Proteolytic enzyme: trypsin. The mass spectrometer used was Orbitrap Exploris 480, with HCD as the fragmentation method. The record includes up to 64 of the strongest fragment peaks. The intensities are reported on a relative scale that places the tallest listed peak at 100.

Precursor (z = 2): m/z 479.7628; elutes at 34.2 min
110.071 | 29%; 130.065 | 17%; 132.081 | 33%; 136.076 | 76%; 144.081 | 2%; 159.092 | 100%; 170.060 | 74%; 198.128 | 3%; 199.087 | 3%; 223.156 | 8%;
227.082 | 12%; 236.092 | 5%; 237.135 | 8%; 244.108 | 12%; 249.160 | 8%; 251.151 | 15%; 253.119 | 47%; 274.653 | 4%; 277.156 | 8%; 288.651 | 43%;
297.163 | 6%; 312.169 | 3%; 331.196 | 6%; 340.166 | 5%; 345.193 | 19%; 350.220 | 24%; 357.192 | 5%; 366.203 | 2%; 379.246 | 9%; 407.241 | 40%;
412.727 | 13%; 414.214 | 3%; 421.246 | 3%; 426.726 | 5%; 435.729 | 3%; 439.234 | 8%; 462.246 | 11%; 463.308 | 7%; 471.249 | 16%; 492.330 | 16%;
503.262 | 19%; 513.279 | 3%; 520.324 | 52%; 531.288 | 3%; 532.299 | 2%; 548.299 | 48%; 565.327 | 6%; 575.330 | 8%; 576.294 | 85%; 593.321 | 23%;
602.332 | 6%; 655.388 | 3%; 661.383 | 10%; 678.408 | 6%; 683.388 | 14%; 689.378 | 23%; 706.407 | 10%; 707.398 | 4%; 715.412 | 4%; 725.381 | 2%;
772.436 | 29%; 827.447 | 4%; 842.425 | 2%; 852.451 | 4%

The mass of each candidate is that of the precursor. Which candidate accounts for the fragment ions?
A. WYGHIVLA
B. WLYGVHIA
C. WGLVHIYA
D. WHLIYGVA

Answer: C

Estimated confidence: 99%
Ion assignments:
- immonium H, 110.071
- immonium Y, 136.076
- immonium W, 159.092
- b2, 244.108
- y2, 253.119
- b5++, 297.163
- int(LVH), 350.220
- b3, 357.192
- y3, 366.203
- int(GLVH), 407.241
- int(HIY), 414.214
- prec-NH3++, 471.249
- y4, 503.262
- a5, 565.327
- b5, 593.321
- y5, 602.332
- a6, 678.408
- b6, 706.407
- y6, 715.412
- y7, 772.436